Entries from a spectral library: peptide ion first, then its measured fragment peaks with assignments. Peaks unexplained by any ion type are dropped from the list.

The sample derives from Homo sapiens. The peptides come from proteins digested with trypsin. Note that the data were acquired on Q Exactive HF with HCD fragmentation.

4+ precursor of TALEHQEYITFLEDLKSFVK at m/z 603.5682
173.092 685 b2+
215.139 149 int. IT
221.129 667 int. TF-CO
243.135 157 int. LE
249.123 249 int. TF
358.162 155 int. LED
380.191 156 int. LEH
480.280 361 y4+
539.812 479 y9++
608.374 402 y5+
613.343 466 y10++
663.864 518 y11++
666.353 160 y16+++
666.681 242 y16+++ isotope
680.331 149 b6+
721.454 324 y6+
809.382 488 b7+
836.486 499 y7+
947.518 248 y8-H2O+
965.529 999 y8+
972.423 210 b8+
1078.613 749 y9+
1085.527 140 b9+
1225.683 313 y10+
1326.753 208 y11+
P(correct): 0.99